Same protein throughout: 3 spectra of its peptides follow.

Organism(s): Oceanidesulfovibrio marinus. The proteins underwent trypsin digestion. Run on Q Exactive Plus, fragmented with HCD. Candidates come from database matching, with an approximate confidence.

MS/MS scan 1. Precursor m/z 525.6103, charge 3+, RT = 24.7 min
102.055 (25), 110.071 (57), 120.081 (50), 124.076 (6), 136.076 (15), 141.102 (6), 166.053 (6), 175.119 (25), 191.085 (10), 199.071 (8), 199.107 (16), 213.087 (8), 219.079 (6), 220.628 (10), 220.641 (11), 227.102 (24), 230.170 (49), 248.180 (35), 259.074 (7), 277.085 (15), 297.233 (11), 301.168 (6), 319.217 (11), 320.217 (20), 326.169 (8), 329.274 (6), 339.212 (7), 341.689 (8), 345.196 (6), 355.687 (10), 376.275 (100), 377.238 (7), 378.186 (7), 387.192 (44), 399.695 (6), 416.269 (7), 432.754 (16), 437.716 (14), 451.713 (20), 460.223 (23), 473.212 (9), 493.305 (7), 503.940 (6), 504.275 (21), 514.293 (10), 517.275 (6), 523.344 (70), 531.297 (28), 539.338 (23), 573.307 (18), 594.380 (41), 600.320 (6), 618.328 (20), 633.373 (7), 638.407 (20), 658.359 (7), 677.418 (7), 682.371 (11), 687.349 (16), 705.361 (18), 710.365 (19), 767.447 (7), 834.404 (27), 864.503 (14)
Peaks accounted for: 376.275 -> y1, 523.344 -> y2, 594.380 -> y3, 416.269 -> b2, 531.297 -> b3, 618.328 -> b4, 705.361 -> b5, 834.404 -> b6, 677.418 -> y4-CH4SO, 600.320 -> b4-H2O, 687.349 -> b5-H2O, 504.275 -> precursor-CH4SO+++, 102.055 -> immonium E, 120.081 -> immonium F, 230.170 -> cleaved tag
Leading candidate: [+229.1629]-SVDSSEM[+15.9949]AFK[+229.1629]
Estimated probability: 0.99
Lower-ranked matches: none close

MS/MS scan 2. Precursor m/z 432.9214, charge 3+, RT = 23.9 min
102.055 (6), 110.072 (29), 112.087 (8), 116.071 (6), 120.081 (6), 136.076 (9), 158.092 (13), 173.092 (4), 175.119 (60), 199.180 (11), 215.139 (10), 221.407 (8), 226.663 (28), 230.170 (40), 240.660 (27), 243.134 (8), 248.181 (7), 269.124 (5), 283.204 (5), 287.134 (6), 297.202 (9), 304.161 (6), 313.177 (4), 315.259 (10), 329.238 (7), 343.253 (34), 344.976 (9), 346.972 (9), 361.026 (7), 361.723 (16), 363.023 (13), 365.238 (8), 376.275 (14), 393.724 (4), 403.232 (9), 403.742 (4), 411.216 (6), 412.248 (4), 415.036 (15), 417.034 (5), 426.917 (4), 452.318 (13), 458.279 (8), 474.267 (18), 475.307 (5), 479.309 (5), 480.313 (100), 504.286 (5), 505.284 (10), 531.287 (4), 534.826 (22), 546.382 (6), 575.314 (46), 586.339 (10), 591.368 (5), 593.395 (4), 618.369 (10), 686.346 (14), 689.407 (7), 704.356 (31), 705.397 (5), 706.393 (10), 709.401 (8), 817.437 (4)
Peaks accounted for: 175.119 -> y1, 304.161 -> y2, 403.232 -> y3, 474.267 -> y4, 575.314 -> y5, 704.356 -> y6, 817.437 -> y7, 343.253 -> b1, 480.313 -> b2, 240.660 -> b2++, 593.395 -> b3, 297.202 -> b3++, 361.723 -> b4++, 412.248 -> b5++, 158.092 -> y1-NH3, 287.134 -> y2-NH3, 686.346 -> y6-H2O, 315.259 -> a1, 452.318 -> a2, 426.917 -> precursor-H2O+++, 173.092 -> internal TA, 215.139 -> internal IE-CO, 243.134 -> internal IE, 102.055 -> immonium E, 110.072 -> immonium H, 112.087 -> immonium R-NH3, 230.170 -> cleaved tag
Leading candidate: [+229.1629]-LHIETAVER
Estimated probability: 0.99
Lower-ranked matches: none close

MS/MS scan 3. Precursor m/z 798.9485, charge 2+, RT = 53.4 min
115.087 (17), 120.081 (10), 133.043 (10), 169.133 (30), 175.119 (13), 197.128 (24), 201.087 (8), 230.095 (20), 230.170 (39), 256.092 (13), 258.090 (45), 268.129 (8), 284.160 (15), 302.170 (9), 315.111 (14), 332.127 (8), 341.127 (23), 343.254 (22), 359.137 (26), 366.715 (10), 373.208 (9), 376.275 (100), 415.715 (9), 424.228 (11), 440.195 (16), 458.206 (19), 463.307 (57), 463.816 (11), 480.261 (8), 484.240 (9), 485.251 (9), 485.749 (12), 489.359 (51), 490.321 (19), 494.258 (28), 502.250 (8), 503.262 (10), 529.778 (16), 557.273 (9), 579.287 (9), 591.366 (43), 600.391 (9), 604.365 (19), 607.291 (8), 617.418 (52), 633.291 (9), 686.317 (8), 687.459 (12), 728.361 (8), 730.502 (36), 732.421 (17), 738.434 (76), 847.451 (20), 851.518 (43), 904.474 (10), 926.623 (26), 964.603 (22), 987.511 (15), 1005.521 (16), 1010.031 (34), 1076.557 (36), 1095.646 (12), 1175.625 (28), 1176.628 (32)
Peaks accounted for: 376.275 -> y1, 463.307 -> y2, 591.366 -> y3, 738.434 -> y4, 851.518 -> y5, 964.603 -> y6, 1095.646 -> y7, 302.170 -> b3, 373.208 -> b4, 502.250 -> b5, 633.291 -> b6, 284.160 -> b3-H2O, 484.240 -> b5-H2O, 728.361 -> b7-H2O, 332.127 -> internal AEM, 120.081 -> immonium F, 230.170 -> cleaved tag
Leading candidate: TSLAEMLLFQSK[+229.1629]
Estimated probability: 0.99
Lower-ranked matches: none close

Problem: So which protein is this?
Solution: Elongation factor G (fusA, A0A6P1ZPD8).

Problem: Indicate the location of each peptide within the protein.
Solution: TSLAEMLLFQSK (22-33), LHIETAVER (447-455), SVDSSEMAFK (564-573).

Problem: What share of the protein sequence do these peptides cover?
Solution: The covered part amounts to 31 of 686 residues (5%).